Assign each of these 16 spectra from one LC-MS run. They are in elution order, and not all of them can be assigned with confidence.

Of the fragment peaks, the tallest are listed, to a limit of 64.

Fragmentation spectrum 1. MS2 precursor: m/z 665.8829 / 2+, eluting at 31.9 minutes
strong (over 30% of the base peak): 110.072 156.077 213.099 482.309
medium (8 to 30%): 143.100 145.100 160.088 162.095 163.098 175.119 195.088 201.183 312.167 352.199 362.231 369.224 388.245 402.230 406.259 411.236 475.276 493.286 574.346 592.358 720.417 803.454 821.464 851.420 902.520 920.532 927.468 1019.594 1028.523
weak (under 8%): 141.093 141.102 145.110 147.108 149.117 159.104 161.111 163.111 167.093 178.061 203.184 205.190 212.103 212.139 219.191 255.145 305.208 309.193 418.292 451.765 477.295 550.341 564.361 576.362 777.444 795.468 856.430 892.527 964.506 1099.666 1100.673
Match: [+304.2054]-TSVQTVVVGH (firm, 99%)
Calculated mass: 1329.7559 Da
Peptide ends: one end was not made by the enzyme
Explained peaks:
| m/z | ion |
|---|---|
| 156.077 | y1 |
| 213.099 | y2 |
| 312.167 | y3 |
| 411.236 | y4 |
| 406.259 | b1 |
| 493.286 | b2 |
| 592.358 | b3 |
| 720.417 | b4 |
| 821.464 | b5 |
| 920.532 | b6 |
| 1019.594 | b7 |
| 195.088 | y2-H2O |
| 475.276 | b2-H2O |
| 574.346 | b3-H2O |
| 803.454 | b5-H2O |
| 902.520 | b6-H2O |
| 1100.673 | b8-H2O |
| 564.361 | a3 |
| 110.072 | immonium H |

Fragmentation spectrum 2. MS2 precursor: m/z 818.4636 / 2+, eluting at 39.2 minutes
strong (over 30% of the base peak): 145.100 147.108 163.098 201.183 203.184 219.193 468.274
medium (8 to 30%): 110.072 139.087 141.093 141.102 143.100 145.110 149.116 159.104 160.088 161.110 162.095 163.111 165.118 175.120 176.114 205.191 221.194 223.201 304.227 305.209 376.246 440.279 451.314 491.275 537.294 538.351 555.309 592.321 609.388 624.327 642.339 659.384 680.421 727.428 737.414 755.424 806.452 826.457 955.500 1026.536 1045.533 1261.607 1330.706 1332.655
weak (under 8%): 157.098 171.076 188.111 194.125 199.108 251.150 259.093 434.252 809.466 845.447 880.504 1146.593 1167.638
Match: [+304.2054]-YSSLAEAASK[+304.2054] with an M+1 precursor (firm, 99%)
Calculated mass: 1633.9137 Da
Explained peaks:
| m/z | ion |
|---|---|
| 451.314 | y1 |
| 538.351 | y2 |
| 609.388 | y3 |
| 680.421 | y4 |
| 809.466 | y5 |
| 880.504 | y6 |
| 1167.638 | y9 |
| 468.274 | b1 |
| 555.309 | b2 |
| 642.339 | b3 |
| 755.424 | b4 |
| 826.457 | b5 |
| 955.500 | b6 |
| 1026.536 | b7 |
| 537.294 | b2-H2O |
| 624.327 | b3-H2O |
| 737.414 | b4-H2O |
| 440.279 | a1 |
| 727.428 | a4 |
| 305.209 | intact tag |

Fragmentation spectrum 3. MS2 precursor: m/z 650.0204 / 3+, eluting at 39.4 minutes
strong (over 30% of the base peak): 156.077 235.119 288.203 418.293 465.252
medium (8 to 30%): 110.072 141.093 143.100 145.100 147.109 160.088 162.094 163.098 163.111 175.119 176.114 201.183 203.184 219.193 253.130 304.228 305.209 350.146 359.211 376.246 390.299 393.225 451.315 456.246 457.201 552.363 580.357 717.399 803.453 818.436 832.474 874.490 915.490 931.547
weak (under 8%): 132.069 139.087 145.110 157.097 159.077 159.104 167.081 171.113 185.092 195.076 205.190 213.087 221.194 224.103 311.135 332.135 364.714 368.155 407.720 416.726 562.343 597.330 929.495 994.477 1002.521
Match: [+304.2054]-LPSGSGAASPTGSAVDIR with an M+1 precursor (firm, 99%)
Calculated mass: 1946.0376 Da
Explained peaks:
| m/z | ion |
|---|---|
| 175.119 | y1 |
| 288.203 | y2 |
| 717.399 | y7 |
| 818.436 | y8 |
| 915.490 | y9 |
| 1002.521 | y10 |
| 418.293 | b1 |
| 803.453 | b6 |
| 874.490 | b7 |
| 390.299 | a1 |
| 457.201 | internal PSGSGA |

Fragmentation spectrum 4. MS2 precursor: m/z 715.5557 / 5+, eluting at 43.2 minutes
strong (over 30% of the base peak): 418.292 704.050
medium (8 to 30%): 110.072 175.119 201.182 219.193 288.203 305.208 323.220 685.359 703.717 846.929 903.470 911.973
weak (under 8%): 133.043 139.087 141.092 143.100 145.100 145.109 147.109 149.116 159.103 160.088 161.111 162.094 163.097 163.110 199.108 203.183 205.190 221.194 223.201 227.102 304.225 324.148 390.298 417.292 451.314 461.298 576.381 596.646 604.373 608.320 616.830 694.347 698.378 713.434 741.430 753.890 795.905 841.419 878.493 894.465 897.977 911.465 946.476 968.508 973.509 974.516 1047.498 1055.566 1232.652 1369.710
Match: [+304.2054]-LPEC[+57.0215]EADDGC[+57.0215]PK[+304.2054]PPEIAHGYVEHSVR with an M+3 precursor (tentative, 60%)
Explained peaks:
| m/z | ion |
|---|---|
| 175.119 | y1 |
| 946.476 | y8 |
| 795.905 | y14++ |
| 418.292 | b1 |
| 390.298 | a1 |
| 110.072 | immonium H |
| 133.043 | immonium C(cam) |

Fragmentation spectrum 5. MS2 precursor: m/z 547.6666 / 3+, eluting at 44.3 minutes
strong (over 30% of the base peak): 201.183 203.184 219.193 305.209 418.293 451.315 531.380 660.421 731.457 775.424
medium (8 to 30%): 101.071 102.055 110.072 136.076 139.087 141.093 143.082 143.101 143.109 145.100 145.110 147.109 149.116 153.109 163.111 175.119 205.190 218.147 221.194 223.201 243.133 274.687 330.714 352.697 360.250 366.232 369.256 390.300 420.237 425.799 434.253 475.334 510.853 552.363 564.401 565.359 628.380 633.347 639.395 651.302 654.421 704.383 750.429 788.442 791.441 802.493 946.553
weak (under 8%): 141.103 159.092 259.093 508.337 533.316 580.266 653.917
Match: [+304.2054]-LLEAAAQSTK[+304.2054] with an M+1 precursor (firm, 99%)
Calculated mass: 1638.9766 Da
Explained peaks:
| m/z | ion |
|---|---|
| 451.315 | y1 |
| 552.363 | y2 |
| 639.395 | y3 |
| 418.293 | b1 |
| 531.380 | b2 |
| 660.421 | b3 |
| 731.457 | b4 |
| 802.493 | b5 |
| 750.429 | y4-NH3 |
| 390.300 | a1 |
| 101.071 | immonium Q |
| 102.055 | immonium E |
| 305.209 | intact tag |

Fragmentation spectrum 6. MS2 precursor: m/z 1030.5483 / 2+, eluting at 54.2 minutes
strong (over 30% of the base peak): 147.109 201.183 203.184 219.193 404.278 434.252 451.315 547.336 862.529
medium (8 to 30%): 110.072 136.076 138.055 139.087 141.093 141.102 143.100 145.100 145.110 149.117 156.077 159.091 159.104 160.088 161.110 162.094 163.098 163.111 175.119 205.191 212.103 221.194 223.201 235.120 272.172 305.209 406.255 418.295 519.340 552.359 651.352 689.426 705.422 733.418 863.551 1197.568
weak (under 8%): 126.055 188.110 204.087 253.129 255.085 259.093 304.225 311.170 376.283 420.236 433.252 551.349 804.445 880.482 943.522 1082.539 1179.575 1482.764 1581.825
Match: [+304.2054]-ELWFSDDPNVTK[+304.2054] with an M+1 precursor (firm, 99%)
Calculated mass: 2058.0883 Da
Explained peaks:
| m/z | ion |
|---|---|
| 451.315 | y1 |
| 552.359 | y2 |
| 862.529 | y5 |
| 434.252 | b1 |
| 547.336 | b2 |
| 733.418 | b3 |
| 880.482 | b4 |
| 1082.539 | b6 |
| 1197.568 | b7 |
| 406.255 | a1 |
| 519.340 | a2 |
| 705.422 | a3 |
| 311.170 | internal PNV |
| 159.091 | immonium W |
| 305.209 | intact tag |

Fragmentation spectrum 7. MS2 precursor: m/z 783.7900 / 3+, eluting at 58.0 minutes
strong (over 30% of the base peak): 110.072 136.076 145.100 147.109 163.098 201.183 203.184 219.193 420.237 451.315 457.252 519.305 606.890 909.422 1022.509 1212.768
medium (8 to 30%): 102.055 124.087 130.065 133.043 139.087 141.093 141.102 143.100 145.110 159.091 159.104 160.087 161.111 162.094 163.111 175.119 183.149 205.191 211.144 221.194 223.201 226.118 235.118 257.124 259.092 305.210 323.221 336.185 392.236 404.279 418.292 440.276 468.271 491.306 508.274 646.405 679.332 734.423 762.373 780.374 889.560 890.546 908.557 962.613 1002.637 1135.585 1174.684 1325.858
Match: [+304.2054]-DVC[+57.0215]TELLPLIK[+304.2054]PQGR with an M+2 precursor (firm, 99%)
Calculated mass: 2346.3555 Da
Explained peaks:
| m/z | ion |
|---|---|
| 175.119 | y1 |
| 457.252 | y4 |
| 889.560 | y5 |
| 1002.637 | y6 |
| 1212.768 | y8 |
| 606.890 | y8++ |
| 1325.858 | y9 |
| 420.237 | b1 |
| 519.305 | b2 |
| 679.332 | b3 |
| 780.374 | b4 |
| 909.422 | b5 |
| 1022.509 | b6 |
| 1135.585 | b7 |
| 762.373 | b4-H2O |
| 491.306 | a2 |
| 102.055 | immonium E |
| 133.043 | immonium C(cam) |
| 305.210 | intact tag |

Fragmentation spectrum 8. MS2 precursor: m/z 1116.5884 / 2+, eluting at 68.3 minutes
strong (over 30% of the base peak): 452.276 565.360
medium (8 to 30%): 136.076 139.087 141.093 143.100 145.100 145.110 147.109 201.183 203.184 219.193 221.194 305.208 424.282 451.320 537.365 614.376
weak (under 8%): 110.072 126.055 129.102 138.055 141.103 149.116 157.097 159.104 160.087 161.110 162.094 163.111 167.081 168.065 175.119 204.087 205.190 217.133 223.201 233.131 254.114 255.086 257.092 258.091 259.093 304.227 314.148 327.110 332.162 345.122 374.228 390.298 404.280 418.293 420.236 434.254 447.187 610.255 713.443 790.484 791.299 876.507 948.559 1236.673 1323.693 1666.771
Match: [+304.2054]-FIPC[+57.0215]SPFSDYVYK[+304.2054] with an M+1 precursor (firm, 99%)
Calculated mass: 2230.1594 Da
Explained peaks:
| m/z | ion |
|---|---|
| 614.376 | y2 |
| 713.443 | y3 |
| 876.507 | y4 |
| 452.276 | b1 |
| 565.360 | b2 |
| 424.282 | a1 |
| 537.365 | a2 |
| 258.091 | internal PC[+57.0215] |
| 327.110 | internal PC[+57.0215]S-H2O |
| 345.122 | internal PC[+57.0215]S |
| 136.076 | immonium Y |
| 305.208 | intact tag |

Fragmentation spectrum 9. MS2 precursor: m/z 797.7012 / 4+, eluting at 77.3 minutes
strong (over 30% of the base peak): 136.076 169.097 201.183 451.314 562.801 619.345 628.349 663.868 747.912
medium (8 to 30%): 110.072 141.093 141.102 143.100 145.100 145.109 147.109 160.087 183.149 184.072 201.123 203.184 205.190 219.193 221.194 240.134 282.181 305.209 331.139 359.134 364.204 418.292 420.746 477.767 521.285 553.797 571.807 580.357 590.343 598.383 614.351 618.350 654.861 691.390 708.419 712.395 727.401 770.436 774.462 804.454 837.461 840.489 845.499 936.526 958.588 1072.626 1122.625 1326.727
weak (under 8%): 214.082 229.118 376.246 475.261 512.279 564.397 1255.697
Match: [+304.2054]-AVDHINSTIAPALISSGLSVVEQEK[+304.2054] with an M+1 precursor (firm, 99%)
Calculated mass: 3185.7757 Da
Explained peaks:
| m/z | ion |
|---|---|
| 451.314 | y1 |
| 580.357 | y2 |
| 708.419 | y3 |
| 837.461 | y4 |
| 936.526 | y5 |
| 1122.625 | y7 |
| 376.246 | b1 |
| 590.343 | b3 |
| 727.401 | b4 |
| 364.204 | b4++ |
| 840.489 | b5 |
| 420.746 | b5++ |
| 477.767 | b6++ |
| 521.285 | b7++ |
| 571.807 | b8++ |
| 1255.697 | b9 |
| 628.349 | b9++ |
| 1326.727 | b10 |
| 663.868 | b10++ |
| 712.395 | b11++ |
| 747.912 | b12++ |
| 804.454 | b13++ |
| 691.390 | y3-NH3 |
| 512.279 | b7-H2O++ |
| 562.801 | b8-H2O++ |
| 619.345 | b9-H2O++ |
| 654.861 | b10-H2O++ |
| 141.102 | internal AP-CO |
| 169.097 | internal AP |
| 201.123 | internal IS |
| 229.118 | internal VE |
| 240.134 | internal APA |
| 282.181 | internal IAP |
| 110.072 | immonium H |
| 305.209 | intact tag |

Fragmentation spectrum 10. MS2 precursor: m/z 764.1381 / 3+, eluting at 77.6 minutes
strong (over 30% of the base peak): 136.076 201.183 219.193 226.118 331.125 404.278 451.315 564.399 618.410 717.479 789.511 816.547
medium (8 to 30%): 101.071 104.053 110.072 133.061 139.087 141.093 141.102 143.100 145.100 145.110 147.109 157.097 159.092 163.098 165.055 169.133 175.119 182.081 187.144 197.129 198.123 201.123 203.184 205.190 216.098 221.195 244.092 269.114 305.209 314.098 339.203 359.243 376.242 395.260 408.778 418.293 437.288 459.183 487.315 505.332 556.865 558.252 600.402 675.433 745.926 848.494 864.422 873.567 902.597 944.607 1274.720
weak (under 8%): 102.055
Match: [+304.2054]-VTLVVGASQDIIPQLK[+304.2054] with an M+1 precursor (firm, 99%)
Calculated mass: 2288.3929 Da
Explained peaks:
| m/z | ion |
|---|---|
| 451.315 | y1 |
| 564.399 | y2 |
| 789.511 | y4 |
| 395.260 | y4++ |
| 902.597 | y5 |
| 404.278 | b1 |
| 505.332 | b2 |
| 618.410 | b3 |
| 717.479 | b4 |
| 816.547 | b5 |
| 873.567 | b6 |
| 944.607 | b7 |
| 1274.720 | b10 |
| 675.433 | y3-NH3 |
| 487.315 | b2-H2O |
| 600.402 | b3-H2O |
| 157.097 | internal VG |
| 198.123 | internal PQ-CO |
| 216.098 | internal SQ |
| 226.118 | internal PQ |
| 244.092 | internal QD |
| 331.125 | internal SQD |
| 339.203 | internal IPQ |
| 101.071 | immonium Q |
| 305.209 | intact tag |

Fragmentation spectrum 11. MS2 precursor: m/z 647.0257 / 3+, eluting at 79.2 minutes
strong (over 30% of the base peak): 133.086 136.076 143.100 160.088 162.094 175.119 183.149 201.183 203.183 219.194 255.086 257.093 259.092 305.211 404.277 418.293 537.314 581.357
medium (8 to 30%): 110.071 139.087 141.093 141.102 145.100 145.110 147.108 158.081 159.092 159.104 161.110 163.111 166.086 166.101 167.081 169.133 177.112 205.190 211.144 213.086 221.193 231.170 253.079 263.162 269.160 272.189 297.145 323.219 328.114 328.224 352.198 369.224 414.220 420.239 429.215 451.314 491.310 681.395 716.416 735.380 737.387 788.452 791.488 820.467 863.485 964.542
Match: [+304.2054]-IYPLPDDPSVPAPPR with an M+1 precursor (firm, 99%)
Calculated mass: 1937.0565 Da
Explained peaks:
| m/z | ion |
|---|---|
| 175.119 | y1 |
| 369.224 | y3 |
| 537.314 | y5 |
| 269.160 | y5++ |
| 820.467 | y8 |
| 418.293 | b1 |
| 581.357 | b2 |
| 791.488 | b4 |
| 352.198 | y3-NH3 |
| 328.114 | internal PDD |
| 136.076 | immonium Y |
| 305.211 | intact tag |

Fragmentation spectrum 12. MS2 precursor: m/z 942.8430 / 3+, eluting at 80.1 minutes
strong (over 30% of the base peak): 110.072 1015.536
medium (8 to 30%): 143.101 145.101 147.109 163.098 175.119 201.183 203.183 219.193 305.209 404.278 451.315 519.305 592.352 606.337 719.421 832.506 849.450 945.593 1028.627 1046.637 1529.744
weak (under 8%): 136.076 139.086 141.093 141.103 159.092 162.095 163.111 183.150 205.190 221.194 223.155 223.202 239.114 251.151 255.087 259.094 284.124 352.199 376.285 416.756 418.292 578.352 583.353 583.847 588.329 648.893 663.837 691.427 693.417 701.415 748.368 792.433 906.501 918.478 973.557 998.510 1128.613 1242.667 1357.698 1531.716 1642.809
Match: [+304.2054]-VDSILLTHIGDDNLPGINSMLQR with an M+1 precursor (firm, 99%)
Calculated mass: 2824.5060 Da
Explained peaks:
| m/z | ion |
|---|---|
| 175.119 | y1 |
| 748.368 | y6 |
| 918.478 | y8 |
| 1015.536 | y9 |
| 1128.613 | y10 |
| 1242.667 | y11 |
| 1357.698 | y12 |
| 1529.744 | y14 |
| 1642.809 | y15 |
| 404.278 | b1 |
| 519.305 | b2 |
| 606.337 | b3 |
| 719.421 | b4 |
| 832.506 | b5 |
| 945.593 | b6 |
| 1046.637 | b7 |
| 592.352 | b8++ |
| 648.893 | b9++ |
| 792.433 | b12++ |
| 849.450 | b13++ |
| 998.510 | y9-NH3 |
| 588.329 | b3-H2O |
| 701.415 | b4-H2O |
| 1028.627 | b7-H2O |
| 583.353 | b8-H2O++ |
| 376.285 | a1 |
| 578.352 | a3 |
| 691.427 | a4 |
| 223.155 | internal HI-CO |
| 239.114 | internal TH |
| 251.151 | internal HI |
| 352.199 | internal LTH |
| 110.072 | immonium H |
| 305.209 | intact tag |

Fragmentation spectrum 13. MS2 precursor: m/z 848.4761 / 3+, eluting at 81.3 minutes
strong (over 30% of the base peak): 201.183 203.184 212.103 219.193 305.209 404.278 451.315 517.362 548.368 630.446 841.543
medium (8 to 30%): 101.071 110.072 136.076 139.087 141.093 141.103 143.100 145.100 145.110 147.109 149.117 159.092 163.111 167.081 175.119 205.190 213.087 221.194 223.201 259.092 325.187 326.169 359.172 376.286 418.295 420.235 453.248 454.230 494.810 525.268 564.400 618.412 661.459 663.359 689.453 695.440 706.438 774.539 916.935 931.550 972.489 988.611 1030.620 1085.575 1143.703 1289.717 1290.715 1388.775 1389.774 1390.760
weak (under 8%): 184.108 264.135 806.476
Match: [+304.2054]-VILPNFLAN[+0.9840]GGDGFQMIK[+304.2054] (good, 85%); or [+304.2054]-VILPNFLANGGDGFQMIK[+304.2054] with an M+1 precursor (speculative, 5%)
Either deamidation, or the instrument picked a heavier isotope.
Calculated mass: 2542.4079 Da
Explained peaks (best match):
| m/z | ion |
|---|---|
| 451.315 | y1 |
| 564.400 | y2 |
| 695.440 | y3 |
| 404.278 | b1 |
| 517.362 | b2 |
| 630.446 | b3 |
| 841.543 | b5 |
| 988.611 | b6 |
| 806.476 | y4-NH3 |
| 376.286 | a1 |
| 325.187 | internal LPN |
| 359.172 | internal PNF |
| 101.071 | immonium Q |
| 305.209 | intact tag |

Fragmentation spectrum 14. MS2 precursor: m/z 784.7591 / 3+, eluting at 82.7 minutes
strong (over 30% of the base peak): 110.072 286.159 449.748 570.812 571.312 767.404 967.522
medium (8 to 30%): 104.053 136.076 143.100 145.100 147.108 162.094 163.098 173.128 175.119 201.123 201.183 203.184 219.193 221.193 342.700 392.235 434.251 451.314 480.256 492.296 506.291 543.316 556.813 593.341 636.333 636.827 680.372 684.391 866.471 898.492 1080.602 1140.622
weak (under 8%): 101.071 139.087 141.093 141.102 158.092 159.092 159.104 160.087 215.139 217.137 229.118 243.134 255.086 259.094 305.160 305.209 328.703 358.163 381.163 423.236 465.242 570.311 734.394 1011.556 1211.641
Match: [+304.2054]-EHIVDLEMLTVSSIGTFR with an M+1 precursor (firm, 99%)
Calculated mass: 2350.2509 Da
Explained peaks:
| m/z | ion |
|---|---|
| 175.119 | y1 |
| 423.236 | y3 |
| 480.256 | y4 |
| 593.341 | y5 |
| 680.372 | y6 |
| 767.404 | y7 |
| 866.471 | y8 |
| 967.522 | y9 |
| 1080.602 | y10 |
| 1211.641 | y11 |
| 434.251 | b1 |
| 571.312 | b2 |
| 286.159 | b2++ |
| 684.391 | b3 |
| 342.700 | b3++ |
| 392.235 | b4++ |
| 898.492 | b5 |
| 449.748 | b5++ |
| 506.291 | b6++ |
| 1140.622 | b7 |
| 570.812 | b7++ |
| 636.333 | b8++ |
| 158.092 | y1-NH3 |
| 305.160 | y2-NH3 |
| 734.394 | b10-H2O++ |
| 543.316 | a2 |
| 173.128 | internal TV-CO |
| 201.123 | internal TV |
| 215.139 | internal LT |
| 229.118 | internal DL |
| 243.134 | internal LE |
| 358.163 | internal DLE |
| 465.242 | internal HIVD |
| 104.053 | immonium M |
| 110.072 | immonium H |
| 305.209 | intact tag |

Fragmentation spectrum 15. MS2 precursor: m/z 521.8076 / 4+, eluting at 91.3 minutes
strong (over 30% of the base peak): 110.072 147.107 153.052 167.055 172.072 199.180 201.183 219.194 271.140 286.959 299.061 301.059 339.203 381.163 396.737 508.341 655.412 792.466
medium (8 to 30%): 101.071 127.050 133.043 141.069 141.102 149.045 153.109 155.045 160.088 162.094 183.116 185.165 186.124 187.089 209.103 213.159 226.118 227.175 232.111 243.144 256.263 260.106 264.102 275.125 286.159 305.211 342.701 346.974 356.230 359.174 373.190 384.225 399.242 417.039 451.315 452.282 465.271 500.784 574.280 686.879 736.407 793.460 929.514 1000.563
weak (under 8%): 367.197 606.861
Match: no peptide assigned

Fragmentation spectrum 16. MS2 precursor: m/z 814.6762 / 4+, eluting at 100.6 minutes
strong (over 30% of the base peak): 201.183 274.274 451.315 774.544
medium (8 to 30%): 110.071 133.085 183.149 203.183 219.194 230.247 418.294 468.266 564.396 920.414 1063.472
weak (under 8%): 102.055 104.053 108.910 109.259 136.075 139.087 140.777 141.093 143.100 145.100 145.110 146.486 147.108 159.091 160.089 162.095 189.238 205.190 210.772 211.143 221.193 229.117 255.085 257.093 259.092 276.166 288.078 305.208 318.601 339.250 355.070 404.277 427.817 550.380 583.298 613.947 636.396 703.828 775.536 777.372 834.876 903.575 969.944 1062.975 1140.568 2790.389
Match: [+304.2054]-YDAMALGNHEFDNGVEGLIEPLLK[+304.2054] with an M+2 precursor (good, 95%)
Calculated mass: 3252.6950 Da
Explained peaks:
| m/z | ion |
|---|---|
| 451.315 | y1 |
| 564.396 | y2 |
| 339.250 | y3++ |
| 774.544 | y4 |
| 903.575 | y5 |
| 468.266 | b1 |
| 583.298 | b2 |
| 1140.568 | b8 |
| 703.828 | b10++ |
| 777.372 | b11++ |
| 834.876 | b12++ |
| 920.414 | b14++ |
| 969.944 | b15++ |
| 1062.975 | b17++ |
| 102.055 | immonium E |
| 104.053 | immonium M |
| 110.071 | immonium H |
| 136.075 | immonium Y |
| 305.208 | intact tag |
| 1063.472 | b17++ 13C |

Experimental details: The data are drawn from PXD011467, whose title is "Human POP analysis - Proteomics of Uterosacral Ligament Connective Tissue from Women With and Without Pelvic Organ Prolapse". The sample under study is from Homo sapiens. Tissue ground in liquid nitrogen, extracted in SDS/DTT/Tris buffer at 95 °C with sonication, tryptic digestion, iTRAQ labelling, LC-MS/MS on a Q Exactive. Conditions of this sample: material: uterosacral ligament connective tissue. Digestion of the proteins employed trypsin. The instrument used was Q Exactive.